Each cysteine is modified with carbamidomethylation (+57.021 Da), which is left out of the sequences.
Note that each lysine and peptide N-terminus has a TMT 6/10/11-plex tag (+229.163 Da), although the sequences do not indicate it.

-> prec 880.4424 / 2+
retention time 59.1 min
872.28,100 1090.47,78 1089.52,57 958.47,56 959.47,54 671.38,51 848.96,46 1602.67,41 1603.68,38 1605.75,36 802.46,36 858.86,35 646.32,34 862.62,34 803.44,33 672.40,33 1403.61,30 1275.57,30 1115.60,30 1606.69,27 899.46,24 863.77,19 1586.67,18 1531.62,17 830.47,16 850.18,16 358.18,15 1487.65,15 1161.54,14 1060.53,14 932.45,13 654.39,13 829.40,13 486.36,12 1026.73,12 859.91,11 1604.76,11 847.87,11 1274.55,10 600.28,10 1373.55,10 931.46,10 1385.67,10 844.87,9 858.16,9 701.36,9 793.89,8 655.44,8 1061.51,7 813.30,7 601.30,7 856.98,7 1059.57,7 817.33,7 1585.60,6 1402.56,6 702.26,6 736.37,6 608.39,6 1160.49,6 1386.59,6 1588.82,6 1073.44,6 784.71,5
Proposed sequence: QQNTQEMPWNVR, probability 0.99
Modifications: only the fixed ones | Explained intensity: 32% | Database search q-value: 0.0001 | From protein: Germinal center-associated signaling and motility protein (GCSAM, Q8N6F7) | Residues: 12-23 | Species: Homo sapiens | Residues the ladder does not order: P8-V11
Fragment assignments: 671.38 -> y5, 802.46 -> y6, 931.46 -> y7, 1059.57 -> y8, 1160.49 -> y9, 1274.55 -> y10, 1402.56 -> y11, 358.18 -> b1, 486.36 -> b2, 600.28 -> b3, 701.36 -> b4, 829.40 -> b5, 958.47 -> b6, 1089.52 -> b7, 1585.60 -> b11, 654.39 -> y5-NH3, 1385.67 -> y11-NH3, 872.28 -> precursor-NH3++, 1386.59 -> y11-NH3 13C

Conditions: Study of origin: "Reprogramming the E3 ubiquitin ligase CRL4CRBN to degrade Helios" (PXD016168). Sampled organism(s): Homo sapiens. Conditions of this sample: run type: fraction series; strain: Jurkat; material: cells; health: T-cell acute lymphoblastic leukemia cell line; time: 4 hours; tmt channels: vehicle (DMSO) x3, ALV1 1 µM, ALV2 1 µM; fraction: 6. Proteins were proteolysed with trypsin. Measured on Orbitrap Fusion Lumos (CID). Fragments were measured at unit resolution, so match them within 0.5 m/z.